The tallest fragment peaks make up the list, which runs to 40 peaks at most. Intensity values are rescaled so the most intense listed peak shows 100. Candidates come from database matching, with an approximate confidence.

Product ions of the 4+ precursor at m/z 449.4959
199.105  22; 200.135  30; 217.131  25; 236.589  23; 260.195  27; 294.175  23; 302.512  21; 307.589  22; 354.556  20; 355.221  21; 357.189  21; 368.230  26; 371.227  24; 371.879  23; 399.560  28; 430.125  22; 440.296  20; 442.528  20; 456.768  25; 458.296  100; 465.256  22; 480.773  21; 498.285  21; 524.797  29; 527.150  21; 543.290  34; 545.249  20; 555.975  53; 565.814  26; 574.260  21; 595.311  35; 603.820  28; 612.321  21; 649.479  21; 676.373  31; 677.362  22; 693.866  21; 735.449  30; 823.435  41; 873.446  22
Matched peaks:
458.296	y4
823.435	y7
595.311	b10-NH3(2+)
676.373	y6
524.797	y9(2+)
603.820	b10(2+)
260.195	y2
357.189	b3
Top candidate: MPKMKMPKFSMPTLK (0.99)
Elemental formula: C81H139N19O18S4; Calculated monoisotopic mass: 1793.9428 Da; Intensity explained: 29%; Backbone bonds with an ion: 7 of 14; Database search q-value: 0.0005; Protein: AHNAK nucleoprotein (Ahnak, E9Q616); Species: Mus musculus; Measured neutral mass: 1793.954 Da

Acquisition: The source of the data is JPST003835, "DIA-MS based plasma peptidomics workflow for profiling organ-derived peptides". The analysed material came from Mus musculus. Sample details: material: kidney; extract: endogenous peptide extract. No protease step here; the peptides were measured undigested. MS used: timsTOF HT.